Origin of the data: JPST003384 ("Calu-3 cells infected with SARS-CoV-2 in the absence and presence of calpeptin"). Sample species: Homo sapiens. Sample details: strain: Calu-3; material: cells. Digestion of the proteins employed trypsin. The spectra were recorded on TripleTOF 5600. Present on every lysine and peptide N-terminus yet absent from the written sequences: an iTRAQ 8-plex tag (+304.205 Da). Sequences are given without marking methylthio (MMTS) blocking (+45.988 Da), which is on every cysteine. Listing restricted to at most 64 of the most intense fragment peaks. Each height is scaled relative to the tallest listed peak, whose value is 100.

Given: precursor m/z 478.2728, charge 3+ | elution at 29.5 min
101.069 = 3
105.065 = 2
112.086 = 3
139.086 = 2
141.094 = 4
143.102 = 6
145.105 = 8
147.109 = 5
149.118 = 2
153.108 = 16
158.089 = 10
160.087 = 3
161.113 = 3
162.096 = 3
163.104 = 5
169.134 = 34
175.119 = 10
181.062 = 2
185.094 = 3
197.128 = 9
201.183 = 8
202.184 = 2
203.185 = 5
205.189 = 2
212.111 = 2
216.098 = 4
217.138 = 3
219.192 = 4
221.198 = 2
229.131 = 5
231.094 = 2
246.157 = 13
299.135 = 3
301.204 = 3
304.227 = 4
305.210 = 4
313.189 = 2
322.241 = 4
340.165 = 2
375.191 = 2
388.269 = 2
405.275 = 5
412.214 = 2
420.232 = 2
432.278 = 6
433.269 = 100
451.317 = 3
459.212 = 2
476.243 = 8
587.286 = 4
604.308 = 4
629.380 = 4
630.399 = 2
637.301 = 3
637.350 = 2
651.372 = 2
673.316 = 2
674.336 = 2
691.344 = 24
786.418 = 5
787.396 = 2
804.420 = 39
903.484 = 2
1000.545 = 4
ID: QPVLSQTEAR - 99%
Modified residues: only the fixed ones | Chemical formula: C54[13C]7H105N18[15N]O20 | Calculated monoisotopic mass: 1431.7988 Da | Bonds covered: 9 of 9 | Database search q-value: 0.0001 | Protein: Proteasome subunit beta type-4 (PSMB4, P28070) | Order taken from the database: none
Labelled peaks:
101.069 = 3 (Q immonium)
105.065 = 2 (none)
112.086 = 3 (R-NH3 immonium)
139.086 = 2 (none)
141.094 = 4 (none)
143.102 = 6 (none)
145.105 = 8 (none)
147.109 = 5 (none)
149.118 = 2 (none)
153.108 = 16 (none)
158.089 = 10 (none)
160.087 = 3 (none)
161.113 = 3 (none)
162.096 = 3 (none)
163.104 = 5 (none)
169.134 = 34 (int. PV-CO)
175.119 = 10 (y1)
181.062 = 2 (none)
185.094 = 3 (none)
197.128 = 9 (int. PV)
201.183 = 8 (none)
202.184 = 2 (none)
203.185 = 5 (none)
205.189 = 2 (none)
212.111 = 2 (none)
216.098 = 4 (int. SQ)
217.138 = 3 (none)
219.192 = 4 (none)
221.198 = 2 (none)
229.131 = 5 (y2-NH3)
231.094 = 2 (none)
246.157 = 13 (y2)
299.135 = 3 (none)
301.204 = 3 (none)
304.227 = 4 (none)
305.210 = 4 (whole tag)
313.189 = 2 (none)
322.241 = 4 (none)
340.165 = 2 (none)
375.191 = 2 (y3)
388.269 = 2 (none)
405.275 = 5 (a1)
412.214 = 2 (none)
420.232 = 2 (none)
432.278 = 6 (none)
433.269 = 100 (b1)
451.317 = 3 (none)
459.212 = 2 (y4-NH3)
476.243 = 8 (y4)
587.286 = 4 (y5-NH3)
604.308 = 4 (y5)
629.380 = 4 (none)
630.399 = 2 (none)
637.301 = 3 (none)
637.350 = 2 (none)
651.372 = 2 (none)
673.316 = 2 (y6-H2O)
674.336 = 2 (none)
691.344 = 24 (y6)
786.418 = 5 (y7-H2O)
787.396 = 2 (y7-NH3)
804.420 = 39 (y7)
903.484 = 2 (y8)
1000.545 = 4 (y9)